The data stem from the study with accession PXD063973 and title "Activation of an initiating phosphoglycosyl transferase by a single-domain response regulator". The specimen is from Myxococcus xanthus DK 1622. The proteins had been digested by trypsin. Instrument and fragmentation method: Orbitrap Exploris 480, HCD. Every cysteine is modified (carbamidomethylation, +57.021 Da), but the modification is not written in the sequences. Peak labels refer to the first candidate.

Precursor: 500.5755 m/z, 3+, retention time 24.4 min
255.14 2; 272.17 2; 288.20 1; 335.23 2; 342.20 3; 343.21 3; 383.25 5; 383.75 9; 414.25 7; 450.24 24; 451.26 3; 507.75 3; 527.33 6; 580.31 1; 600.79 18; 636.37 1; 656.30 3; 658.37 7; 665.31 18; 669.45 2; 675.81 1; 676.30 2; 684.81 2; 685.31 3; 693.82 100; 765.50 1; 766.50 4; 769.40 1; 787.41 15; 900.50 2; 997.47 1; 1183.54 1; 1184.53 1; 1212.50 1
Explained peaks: [(288.20, "y2 +LR"), (580.31, "y4 +EY"), (450.24, "y6^2+ +YR"), (507.75, "y7^2+ +D"), (600.79, "y9^2+ +GE"), (665.31, "y10^2+ +E"), (693.82, "y11^2+ +G"), (997.47, "y7-17"), (1183.54, "y9-17"), (656.30, "y10-18^2+"), (684.81, "y11-18^2+"), (685.31, "y11-17^2+")]
Candidates, best first:
  IGEGEDYREYLR (confident)
Mods: none; Mass error: -0.4 ppm; Intensity explained: 69%; Cleavages seen: 7 of 11; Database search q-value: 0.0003; Protein match: Small ribosomal subunit protein bS1 (rpsA, Q1D5U8); Measured neutral mass: 1498.705 Da; Specificity: one end was not made by the enzyme